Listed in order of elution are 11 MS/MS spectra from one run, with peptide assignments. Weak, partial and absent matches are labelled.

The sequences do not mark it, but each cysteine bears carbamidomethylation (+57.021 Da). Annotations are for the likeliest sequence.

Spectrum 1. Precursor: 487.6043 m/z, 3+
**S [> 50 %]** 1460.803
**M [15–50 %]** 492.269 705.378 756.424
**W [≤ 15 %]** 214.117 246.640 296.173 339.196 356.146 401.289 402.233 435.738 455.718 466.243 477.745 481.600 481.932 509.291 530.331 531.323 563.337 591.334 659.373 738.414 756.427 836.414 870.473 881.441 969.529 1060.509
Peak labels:
mz,ion
214.117,internal VN
246.640,b4^2+
296.173,b5^2+
356.146,internal PEE
401.289,y3
435.738,y7^2+
466.243,b8^2+
481.600,precursor-H2O^3+
481.932,precursor-NH3^3+
492.269,b4
530.331,y4
591.334,b5
659.373,y5
705.378,b6
738.414,y6-H2O
756.424,y6
870.473,y7
969.529,y8
1060.509,b9
1460.803,precursor
Peptide call: TRPHVNPEEIIR - very high, 99%
Explained intensity: 91%

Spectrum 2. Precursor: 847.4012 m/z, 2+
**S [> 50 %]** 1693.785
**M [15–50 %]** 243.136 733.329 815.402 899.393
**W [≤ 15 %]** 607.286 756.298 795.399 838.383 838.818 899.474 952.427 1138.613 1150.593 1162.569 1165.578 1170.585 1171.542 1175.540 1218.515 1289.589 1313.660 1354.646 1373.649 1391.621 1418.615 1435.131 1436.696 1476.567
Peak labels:
mz,ion
607.286,y6
795.399,b6
815.402,precursor-CH4SO^2+
838.383,precursor-H2O^2+
899.393,y8
1289.589,y11
1418.615,y12
1693.785,precursor
Peptide call: KFEQYVYEM(ox)AQGGK - high, 90%
Explained intensity: 61%

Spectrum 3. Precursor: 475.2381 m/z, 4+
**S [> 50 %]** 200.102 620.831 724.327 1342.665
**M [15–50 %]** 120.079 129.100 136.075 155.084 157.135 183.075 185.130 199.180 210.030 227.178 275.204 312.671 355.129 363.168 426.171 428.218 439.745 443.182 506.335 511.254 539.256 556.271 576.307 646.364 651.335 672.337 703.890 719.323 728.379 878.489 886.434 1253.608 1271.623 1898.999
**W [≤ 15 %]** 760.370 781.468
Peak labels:
mz,ion
120.079,F immonium
129.100,y1-H2O
183.075,b2-NH3
200.102,b2
275.204,y2
312.671,y5^2+
443.182,b4
539.256,b5-NH3
556.271,b5
728.379,y12^2+
886.434,y7
1253.608,y10-H2O
1271.623,y10
1342.665,y11
Peptide call: AQENLAEQKFDFSDKK - high, 90%
Explained intensity: 40%

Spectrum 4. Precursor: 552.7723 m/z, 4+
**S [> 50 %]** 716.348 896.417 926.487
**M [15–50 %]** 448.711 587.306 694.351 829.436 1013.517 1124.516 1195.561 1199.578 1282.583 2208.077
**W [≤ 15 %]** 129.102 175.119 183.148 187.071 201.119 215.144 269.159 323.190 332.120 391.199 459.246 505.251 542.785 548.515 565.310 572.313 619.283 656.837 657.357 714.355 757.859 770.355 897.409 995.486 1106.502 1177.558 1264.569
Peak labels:
mz,ion
175.119,y1
187.071,internal DA
391.199,b7^2+
448.711,b8^2+
459.246,y3
505.251,b9^2+
542.785,y9^2+
548.515,precursor-NH3^4+
565.310,b5
587.306,y4
656.837,y11^2+
694.351,b6
714.355,y12^2+
716.348,y5
757.859,y13^2+
829.436,y6
896.417,b8
926.487,y7
1013.517,y8
1106.502,b10-H2O
1124.516,b10
1177.558,b11-H2O
1195.561,b11
1199.578,y10
1264.569,b12-H2O
1282.583,b12
2208.077,precursor
Peptide call: KGHLEESDLDASPIEQFHR - very high, 99%
Explained intensity: 88%

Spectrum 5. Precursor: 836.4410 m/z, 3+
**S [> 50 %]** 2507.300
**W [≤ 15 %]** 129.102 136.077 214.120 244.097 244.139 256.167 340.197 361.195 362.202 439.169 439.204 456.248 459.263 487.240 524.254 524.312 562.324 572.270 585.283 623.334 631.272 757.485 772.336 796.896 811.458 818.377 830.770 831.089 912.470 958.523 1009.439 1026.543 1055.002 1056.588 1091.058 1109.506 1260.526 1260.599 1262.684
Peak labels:
mz,ion
129.102,y1-H2O
136.077,Y immonium
214.120,internal AAA
256.167,b3
456.248,b5
585.283,b6
811.458,y14^2+
830.770,precursor-NH3^3+
912.470,y16^2+
1026.543,y18^2+
1091.058,y19^2+
Peptide call: LAAAEEVSDKKPQLQGLFANYSK - high, 90%
Explained intensity: 27%

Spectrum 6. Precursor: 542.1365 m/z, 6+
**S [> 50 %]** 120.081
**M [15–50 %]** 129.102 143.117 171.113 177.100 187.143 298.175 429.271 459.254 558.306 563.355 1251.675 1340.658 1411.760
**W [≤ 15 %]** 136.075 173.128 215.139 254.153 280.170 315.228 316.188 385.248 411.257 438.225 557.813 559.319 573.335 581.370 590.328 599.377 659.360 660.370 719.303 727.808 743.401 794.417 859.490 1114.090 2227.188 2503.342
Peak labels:
mz,ion
120.081,F immonium
129.102,y1-H2O
143.117,internal IG-CO
171.113,internal IG
187.143,a2
215.139,b2
298.175,b3-H2O
316.188,b3
385.248,internal TIIG
411.257,b4-H2O
429.271,b4
581.370,b6-H2O
599.377,b6
859.490,y7
1251.675,y24^2+
2227.188,y21-H2O
Peptide call: LTTIIGFGSLQQGTHSVHGAALKADDIKQLK - low, 60%

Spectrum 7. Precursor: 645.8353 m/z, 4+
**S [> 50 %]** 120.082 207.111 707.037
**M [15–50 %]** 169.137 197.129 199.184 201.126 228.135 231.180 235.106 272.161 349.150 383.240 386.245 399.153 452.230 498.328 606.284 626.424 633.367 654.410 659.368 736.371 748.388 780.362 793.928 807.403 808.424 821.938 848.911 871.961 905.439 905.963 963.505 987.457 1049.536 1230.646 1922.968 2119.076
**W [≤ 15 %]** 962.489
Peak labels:
mz,ion
120.082,F immonium
197.129,internal PV
207.111,a2
228.135,internal NL
235.106,b2
349.150,b3
606.284,y11^2+
707.037,y19^3+
848.911,y15^2+
905.439,y16^2+
987.457,y9
1922.968,y17
2119.076,y19
Peptide call: SFNLPVILELDKSHPQDFGNPGR - high, 90%
Explained intensity: 48%

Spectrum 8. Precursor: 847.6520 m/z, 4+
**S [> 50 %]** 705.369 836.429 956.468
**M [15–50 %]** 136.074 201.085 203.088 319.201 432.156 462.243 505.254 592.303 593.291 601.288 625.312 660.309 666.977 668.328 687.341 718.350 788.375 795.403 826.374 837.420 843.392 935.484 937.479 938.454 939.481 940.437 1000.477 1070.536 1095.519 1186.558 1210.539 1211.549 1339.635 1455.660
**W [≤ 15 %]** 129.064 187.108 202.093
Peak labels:
mz,ion
136.074,Y immonium
187.108,b2
462.243,y4
625.312,y5
666.977,y16^3+
687.341,b6-H2O
705.369,b6
788.375,y6
843.392,precursor-NH3^4+
1211.549,y9
1339.635,y10
Peptide call: SVIQNYAQLQEDPQAFTDKFFEYYPM(ox)AK - high, 90%
Explained intensity: 29%

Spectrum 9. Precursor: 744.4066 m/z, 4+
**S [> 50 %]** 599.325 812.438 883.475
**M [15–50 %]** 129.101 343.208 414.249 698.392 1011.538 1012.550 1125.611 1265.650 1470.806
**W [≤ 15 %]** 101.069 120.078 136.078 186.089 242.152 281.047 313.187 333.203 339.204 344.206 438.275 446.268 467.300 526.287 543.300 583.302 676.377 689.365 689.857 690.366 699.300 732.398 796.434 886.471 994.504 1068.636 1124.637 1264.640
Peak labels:
mz,ion
120.078,F immonium
186.089,internal AN
242.152,internal QI
313.187,internal LQA
339.204,internal PQI
343.208,y3
414.249,y4
438.275,b4
467.300,internal PQIK
599.325,y6
689.365,b12^2+
698.392,y7
812.438,y8
883.475,y9
994.504,y10-NH3
1011.538,y10
1124.637,y11
1264.640,b11
Peptide call: VPQIKPEEVDEILFGGVLQANVGQAPAR - high, 90%
Explained intensity: 64%

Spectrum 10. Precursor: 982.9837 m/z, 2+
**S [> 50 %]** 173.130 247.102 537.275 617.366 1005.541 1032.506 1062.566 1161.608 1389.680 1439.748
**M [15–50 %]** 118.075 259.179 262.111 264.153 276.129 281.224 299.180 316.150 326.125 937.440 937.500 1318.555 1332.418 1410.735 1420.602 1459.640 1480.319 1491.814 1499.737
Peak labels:
mz,ion
617.366,y7
1005.541,y11
1062.566,y12
1439.748,y15
Peptide call: NFTYFMVGSMGLLSAAGAK - high, 90%
Explained intensity: 22%

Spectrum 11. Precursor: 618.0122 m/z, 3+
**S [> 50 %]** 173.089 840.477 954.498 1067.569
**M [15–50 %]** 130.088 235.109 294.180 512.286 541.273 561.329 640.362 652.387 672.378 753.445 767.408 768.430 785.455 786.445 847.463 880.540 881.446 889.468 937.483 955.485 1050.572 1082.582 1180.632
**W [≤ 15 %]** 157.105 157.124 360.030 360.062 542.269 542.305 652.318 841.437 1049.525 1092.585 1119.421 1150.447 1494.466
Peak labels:
mz,ion
130.088,y1-NH3
173.089,b2
294.180,y2
512.286,y4
785.455,b8
840.477,y7
937.483,y8-NH3
954.498,y8
1050.572,y9-NH3
1067.569,y9
1082.582,b11-NH3
Peptide call: ATGELSLLLNSLQFAFK - high, 90%
Explained intensity: 42%

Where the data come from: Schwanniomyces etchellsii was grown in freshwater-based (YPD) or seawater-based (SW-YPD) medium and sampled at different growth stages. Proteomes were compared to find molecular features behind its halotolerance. Cells lysed, protein cleaned on 1D SDS-PAGE gel, trypsin digestion; nanoLC C18, 45 min gradient, TripleTOF 6600plus in SWATH mode, spectral library from gel slices. Digestion protease: trypsin. These spectra were measured on TripleTOF 6600+.